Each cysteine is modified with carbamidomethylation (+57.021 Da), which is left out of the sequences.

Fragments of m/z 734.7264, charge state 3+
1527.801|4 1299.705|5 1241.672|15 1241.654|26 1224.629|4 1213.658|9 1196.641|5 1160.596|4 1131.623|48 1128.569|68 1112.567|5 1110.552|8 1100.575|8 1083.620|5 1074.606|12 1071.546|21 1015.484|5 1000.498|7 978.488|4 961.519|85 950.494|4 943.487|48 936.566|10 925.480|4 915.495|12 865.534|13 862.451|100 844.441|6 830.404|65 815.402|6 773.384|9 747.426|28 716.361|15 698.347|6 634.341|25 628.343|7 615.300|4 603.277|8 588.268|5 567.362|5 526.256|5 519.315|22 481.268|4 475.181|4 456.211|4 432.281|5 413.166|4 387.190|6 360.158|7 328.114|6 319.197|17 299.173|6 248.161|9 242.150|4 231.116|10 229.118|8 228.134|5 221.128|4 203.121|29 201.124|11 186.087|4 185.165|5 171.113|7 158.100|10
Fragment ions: 171.11 (int(LG)), 186.09 (int(QG)), 201.12 (int(SL)), 228.13 (int(LGG)), 229.12 (int(DL)), 242.15 (int(LQ)), 248.16 (y2), 299.17 (int(GLQ)), 319.20 (y3), 328.11 (int(PDD)), 387.19 (int(DSLA)), 432.28 (y4), 456.21 (b4), 475.18 (int(PDDF)), 481.27 (y9 2+), 519.32 (y5), 588.27 (int(PDDFL)), 603.28 (b5), 634.34 (y6), 698.35 (b6-H2O), 716.36 (b6), 747.43 (y7), 773.38 (b7), 830.40 (b8), 844.44 (y8-H2O), 862.45 (y8), 915.50 (a9), 925.48 (b9-H2O), 943.49 (b9), 961.52 (y9), 1071.55 (b10), 1074.61 (y10), 1100.58 (a11), 1110.55 (b11-H2O), 1128.57 (b11), 1131.62 (y11), 1213.66 (a12), 1224.63 (b12-NH3), 1241.65 (b12), 1241.67 (y12-H2O)
Candidates, best first:
#1 KPDDFLGGLQGLVDLDSLATK - 0.99
Molecular formula: C98H160N24O33
Theoretical neutral mass: 2201.1580 Da
Mass error: -0.3 ppm
Matched intensity: 82%
Organism: Nematostella vectensis

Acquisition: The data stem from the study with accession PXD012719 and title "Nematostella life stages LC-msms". The material is from Nematostella vectensis. Cleaved with trypsin. The experiment used Q Exactive as its mass spectrometer. Note that fragments of known charge are reported as if singly charged.